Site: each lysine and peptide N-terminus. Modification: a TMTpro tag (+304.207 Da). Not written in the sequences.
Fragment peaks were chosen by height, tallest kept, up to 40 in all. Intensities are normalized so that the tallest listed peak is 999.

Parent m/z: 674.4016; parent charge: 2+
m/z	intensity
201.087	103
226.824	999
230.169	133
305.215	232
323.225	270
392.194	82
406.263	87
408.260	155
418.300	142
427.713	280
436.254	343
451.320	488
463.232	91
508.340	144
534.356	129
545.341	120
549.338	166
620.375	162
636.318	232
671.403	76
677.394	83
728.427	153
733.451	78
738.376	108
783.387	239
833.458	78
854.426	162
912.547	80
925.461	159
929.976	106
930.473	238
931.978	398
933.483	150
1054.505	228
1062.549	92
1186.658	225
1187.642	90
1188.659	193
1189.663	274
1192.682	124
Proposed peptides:
#1 MLAGYGK (0.99)
Modifications: only the fixed ones
Precursor error: +0.7 ppm
Bond coverage: 6 of 6
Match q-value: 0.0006
Precursor neutral mass: 1346.789 Da
Residues the ladder does not order: none
Peak labels: whole tag 305.215 | a1 408.260 | b1 436.254 | y1 451.320 | y2 508.340 | b2 549.338 | b3 620.375 | y3 671.403 | b4 677.394 | y4 728.427 | y6 912.547

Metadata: enzyme=trypsin. MS used: Orbitrap Fusion Lumos.